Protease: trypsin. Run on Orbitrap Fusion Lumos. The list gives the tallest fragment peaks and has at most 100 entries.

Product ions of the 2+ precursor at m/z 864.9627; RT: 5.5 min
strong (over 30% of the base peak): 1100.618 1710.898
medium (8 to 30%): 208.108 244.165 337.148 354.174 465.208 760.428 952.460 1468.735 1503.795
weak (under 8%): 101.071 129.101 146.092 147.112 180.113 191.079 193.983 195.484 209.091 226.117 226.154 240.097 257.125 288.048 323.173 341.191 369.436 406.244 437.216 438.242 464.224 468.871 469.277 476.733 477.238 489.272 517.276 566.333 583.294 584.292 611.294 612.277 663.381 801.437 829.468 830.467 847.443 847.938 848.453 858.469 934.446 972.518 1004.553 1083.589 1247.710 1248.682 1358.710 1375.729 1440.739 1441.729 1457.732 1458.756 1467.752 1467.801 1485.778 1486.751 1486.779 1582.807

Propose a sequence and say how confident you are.
1) QPQQFPSRPPPPQPK (confident, 99%)

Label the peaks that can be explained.
1100.62 [y(10)]; 244.17 [y(2)]; 208.11 [b(2)-H2O]; 1468.74 [b(13)-NH3]; 952.46 [b(8)-NH3]; 1503.80 [y(13)]; 354.17 [b(3)]; 337.15 [b(3)-NH3]; 465.21 [b(4)-NH3]; 760.43 [y(7)]; 257.13 [int QQ]; 1467.75 [b(13)-H2O]; 1582.81 [b(14)]; 1247.71 [y(11)]; 1375.73 [y(12)]; 566.33 [y(5)]; 226.15 [y(2)-H2O]; 612.28 [b(5)-NH3]; 517.28 [int PPPPQ]; 129.10 [y(1)-H2O]; 1486.78 [y(13)-NH3]; 477.24 [b(8)-NH3 2+ isotope]; 226.12 [b(2)]; 476.73 [b(8)-NH3 2+]; 147.11 [y(1)]; 209.09 [b(2)-NH3]; 1358.71 [y(12)-NH3]; 663.38 [y(6)]; 1485.78 [b(13)]; 464.22 [b(4)-H2O]; 1083.59 [y(10)-NH3]; 611.29 [b(5)-H2O]; 101.07 [a(1)]; 341.19 [int PSR]; 469.28 [y(4)]; 438.24 [int PSRP]

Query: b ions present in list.
b2, b3, b13 and b14.

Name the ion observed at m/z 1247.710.
Peak m/z 1247.710 -> y(11): the last 11 residues (FPSRPPPPQPK), charge 1+.